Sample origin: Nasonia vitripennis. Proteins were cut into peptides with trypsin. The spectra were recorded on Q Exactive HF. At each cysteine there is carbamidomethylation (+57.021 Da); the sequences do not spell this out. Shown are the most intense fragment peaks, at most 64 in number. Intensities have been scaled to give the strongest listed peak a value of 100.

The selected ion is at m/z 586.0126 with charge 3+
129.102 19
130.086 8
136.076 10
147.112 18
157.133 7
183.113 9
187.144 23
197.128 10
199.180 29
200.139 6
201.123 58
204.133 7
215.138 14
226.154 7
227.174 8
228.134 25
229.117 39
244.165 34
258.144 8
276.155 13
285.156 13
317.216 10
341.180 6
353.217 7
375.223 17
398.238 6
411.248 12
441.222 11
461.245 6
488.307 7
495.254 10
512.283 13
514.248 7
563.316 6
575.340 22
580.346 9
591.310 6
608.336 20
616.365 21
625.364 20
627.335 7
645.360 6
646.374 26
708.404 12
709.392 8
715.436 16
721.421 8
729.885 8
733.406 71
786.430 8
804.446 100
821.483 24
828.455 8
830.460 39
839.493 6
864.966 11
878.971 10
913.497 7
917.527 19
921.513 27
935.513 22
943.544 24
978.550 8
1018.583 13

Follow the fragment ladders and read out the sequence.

Converting the precursor at m/z 586.0126 (3+) to neutral mass gives 1755.016 Da.

For the y series, read from the C-terminus and start from water plus a proton (19.018):
y1 147.112: +128.094 = K
y2 276.155: +129.043 = E
y3 375.223: +99.068 = V
y4 488.307: +113.084 = L/I
y5 575.340: +87.033 = S
y6 646.374: +71.034 = A
y7 733.406: +87.032 = S
y8 804.446: +71.040 = A
y9 917.527: +113.081 = L/I
y10 1018.583: +101.056 = T
The gap from the last y ion to the whole peptide (MH+) is 737.44, which corresponds to an unread stretch

b ladder, starting at 1.007 for a proton, read from the N-terminus:
b2 228.134: +227.127 = possibly A + R, or L/I + N, or Q + V (order not shown)
b ion 512.283: +284.149 = possibly Q + R (order not shown)
b ion 625.364: +113.081 = L/I
b ion 839.493: +214.129 = possibly L/I + T (order not shown)

b 625.364 plus y 1018.583 differs from the neutral mass plus two protons by 113.08 = L/I

These singly charged ions give only part of the sequence: [227.127][284.149]LLTLASASLVEK. Read L as L or I.

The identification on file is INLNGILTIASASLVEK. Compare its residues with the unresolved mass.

IN weighs 227.127, for the gap of 227.127.
LNG weighs 284.148, for the gap of 284.149.
Calculated mass 1755.014 Da; observed 1755.016 Da.

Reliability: almost certain, 99%
Fragment assignments:
147.11: y1
276.16: y2
375.22: y3
488.31: y4
575.34: y5
646.37: y6
733.41: y7
804.45: y8
917.53: y9
1018.58: y10
708.40: y14^2
228.13: b2
512.28: b5
625.36: b6
839.49: b8
129.10: y1-H2O
130.09: y1-NH3
258.14: y2-H2O
786.43: y8-H2O
495.25: b5-NH3
608.34: b6-NH3
721.42: b7-NH3
821.48: b8-H2O
200.14: a2
183.11: int(SL-H2O)
187.14: int(LT-CO)
197.13: int(LT-H2O)
199.18: int(IL-CO)
201.12: int(SL)
215.14: int(LT)
227.17: int(IL)
285.16: int(LNG)
398.24: int(LNGI)
Probable second peptide in the scan: DLLDVADILGK, 2+, precursor 586.33. Ions: y2 204.13, b2 229.12, y3 317.22, y6 616.37, b6 627.34, y7 715.44, y8 830.46, y9 943.54